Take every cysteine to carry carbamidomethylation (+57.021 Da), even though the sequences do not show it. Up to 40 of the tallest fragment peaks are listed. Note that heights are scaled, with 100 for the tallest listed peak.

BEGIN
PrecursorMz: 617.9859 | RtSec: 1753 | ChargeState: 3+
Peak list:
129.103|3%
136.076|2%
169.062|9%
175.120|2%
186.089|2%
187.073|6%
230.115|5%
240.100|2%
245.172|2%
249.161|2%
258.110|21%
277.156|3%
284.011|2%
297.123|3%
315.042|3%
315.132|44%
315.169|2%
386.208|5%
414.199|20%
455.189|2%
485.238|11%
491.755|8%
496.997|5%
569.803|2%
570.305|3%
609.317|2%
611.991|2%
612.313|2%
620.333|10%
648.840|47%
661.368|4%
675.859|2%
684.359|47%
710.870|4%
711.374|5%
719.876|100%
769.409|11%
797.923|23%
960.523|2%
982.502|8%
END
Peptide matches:
  [+42.0106]-SGAGVAAGTRPPSSPTPGSR (prob. 99%)
Molecular formula: C76H126N26O28
Calculated mass: 1850.9235 Da
Precursor mass error: +6.7 ppm
Bond coverage: 10 of 19
Neutral mass: 1850.936 Da
Order not shown by the fragments: S1-G2, P11-S19
Fragment matches: 169.062 (b2-H2O) | 175.120 (y1) | 186.089 (int GAG) | 187.073 (b2) | 230.115 (a3) | 240.100 (b3-H2O) | 258.110 (b3) | 297.123 (b4-H2O) | 315.132 (b4) | 386.208 (a5) | 414.199 (b5) | 485.238 (b6) | 491.755 (y10²⁺) | 569.803 (y11²⁺) | 570.305 (y11²⁺ iso1) | 612.313 (prec-NH3³⁺) | 620.333 (y12²⁺) | 648.840 (y13²⁺) | 684.359 (y14²⁺) | 710.870 (y15-H2O²⁺) | 711.374 (y15-H2O²⁺ iso1) | 719.876 (y15²⁺) | 769.409 (y16²⁺) | 797.923 (y17²⁺) | 982.502 (y10)

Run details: Taxonomy: Homo sapiens. The peptides result from digestion with trypsin. Peptides were fragmented with HCD.